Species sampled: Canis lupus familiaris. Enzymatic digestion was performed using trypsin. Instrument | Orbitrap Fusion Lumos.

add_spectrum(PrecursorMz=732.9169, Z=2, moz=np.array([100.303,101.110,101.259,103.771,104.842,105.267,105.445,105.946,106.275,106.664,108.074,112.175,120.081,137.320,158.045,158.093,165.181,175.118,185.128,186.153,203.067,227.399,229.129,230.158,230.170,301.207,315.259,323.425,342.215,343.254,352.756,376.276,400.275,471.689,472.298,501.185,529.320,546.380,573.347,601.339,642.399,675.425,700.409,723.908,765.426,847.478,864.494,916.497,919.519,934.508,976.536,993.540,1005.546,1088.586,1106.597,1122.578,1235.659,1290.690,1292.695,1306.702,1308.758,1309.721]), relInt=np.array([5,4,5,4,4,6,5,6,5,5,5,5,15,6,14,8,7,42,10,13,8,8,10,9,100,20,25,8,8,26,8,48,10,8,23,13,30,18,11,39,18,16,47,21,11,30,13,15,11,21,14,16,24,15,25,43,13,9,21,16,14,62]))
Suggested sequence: [+229.1629]-LEEVFSATLAR
Chance of being right: 99%
Other contenders: none found
Modifications: a TMT 6/10/11-plex tag on the N-terminus | Theoretical neutral mass: 1463.8187 Da | Precursor mass error: +0.4 ppm | Intensity explained: 55% | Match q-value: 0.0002 | Measured neutral mass: 1463.819 Da | Order taken from the database: L9-A10
Peak identities:
  230.170 intact tag
  700.409 b4
  1122.578 y10
  175.118 y1
  601.339 b3
  847.478 b5
  343.254 b1
  315.259 a1
  1106.597 b8
  1005.546 b7
  472.298 b2
  723.908 precursor-H2O 2+
  934.508 b6
  993.540 y9
  916.497 b6-H2O
  1088.586 b8-H2O
  120.081 Imm-F
  864.494 y8
  573.347 a3
  765.426 y7
  229.129 y2-NH3
  185.128 int LA
  158.093 y1-NH3
  342.215 y3-NH3